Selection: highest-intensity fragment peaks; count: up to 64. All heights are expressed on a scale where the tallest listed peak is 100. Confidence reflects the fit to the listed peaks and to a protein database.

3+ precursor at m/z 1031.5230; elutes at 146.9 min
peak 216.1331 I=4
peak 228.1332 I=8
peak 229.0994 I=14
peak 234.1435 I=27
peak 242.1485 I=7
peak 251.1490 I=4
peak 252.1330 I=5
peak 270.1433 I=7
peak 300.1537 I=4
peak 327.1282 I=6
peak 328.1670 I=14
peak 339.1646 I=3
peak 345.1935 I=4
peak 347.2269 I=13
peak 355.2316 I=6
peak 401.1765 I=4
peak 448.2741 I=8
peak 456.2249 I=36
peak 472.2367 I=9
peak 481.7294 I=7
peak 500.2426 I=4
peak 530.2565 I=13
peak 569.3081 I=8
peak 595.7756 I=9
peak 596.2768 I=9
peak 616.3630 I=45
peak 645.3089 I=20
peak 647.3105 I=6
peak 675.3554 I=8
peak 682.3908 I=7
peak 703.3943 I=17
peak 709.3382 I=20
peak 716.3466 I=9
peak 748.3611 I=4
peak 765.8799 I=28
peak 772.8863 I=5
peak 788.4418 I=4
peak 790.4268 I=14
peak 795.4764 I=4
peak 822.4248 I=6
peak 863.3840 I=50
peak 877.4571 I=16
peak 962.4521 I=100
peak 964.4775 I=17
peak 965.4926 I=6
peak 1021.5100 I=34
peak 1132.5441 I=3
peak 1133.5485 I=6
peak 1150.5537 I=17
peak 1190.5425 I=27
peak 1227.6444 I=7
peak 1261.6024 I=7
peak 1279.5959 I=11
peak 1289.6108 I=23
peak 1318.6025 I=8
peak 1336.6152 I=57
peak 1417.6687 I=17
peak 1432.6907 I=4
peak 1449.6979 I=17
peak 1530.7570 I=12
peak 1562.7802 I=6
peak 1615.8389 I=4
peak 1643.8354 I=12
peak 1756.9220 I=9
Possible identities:
1) REDVFTDVPMVQLLLGEEGSSSSPATISK, probability 99%
Calculated mass: 3091.5383 Da
Error: +2.9 ppm
Matched intensity: 90%
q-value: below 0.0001
Taxon: Sparus aurata
Order not fixed by the main ion series: R1-D3, G19-S20, P24-A25, S28-K29
Matched peaks: 216.1331: y2-H2O, 228.1332: int VQ, 229.0994: int PM, 234.1435: y2, 242.1485: int QL, 252.1330: int PAT-H2O, 270.1433: int PAT, 300.1537: int LGE, 328.1670: int VPM, 347.2269: y3, 355.2316: int QLL, 401.1765: b3, 448.2741: y4, 456.2249: int PMVQ, 481.7294: b8^2+, 500.2426: b4, 530.2565: b9^2+, 569.3081: int PMVQL, 595.7756: b10^2+, 596.2768: b10^2+ isotope, 616.3630: y6, 645.3089: b11^2+, 647.3105: b5, 682.3908: int PMVQLL, 703.3943: y7, 709.3382: b12^2+, 716.3466: y15-H2O^2+, 748.3611: b6, 765.8799: b13^2+, 772.8863: y16-H2O^2+, 790.4268: y8, 822.4248: b14^2+, 863.3840: b7, 877.4571: y9, 962.4521: b8, 1021.5100: y11, 1132.5441: y12-H2O, 1150.5537: y12, 1190.5425: b10, 1279.5959: y13, 1289.6108: b11, 1318.6025: y14-H2O, 1336.6152: y14, 1417.6687: b12, 1449.6979: y15, 1530.7570: b13, 1562.7802: y16, 1615.8389: a14, 1643.8354: b14, 1756.9220: b15

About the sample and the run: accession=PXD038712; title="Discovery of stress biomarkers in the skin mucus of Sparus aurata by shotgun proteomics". The origin of the sample is Sparus aurata. Sample conditions: material: skin mucus; treatment: hypoxia. Peptides were generated by digestion with trypsin. Spectra from Q Exactive.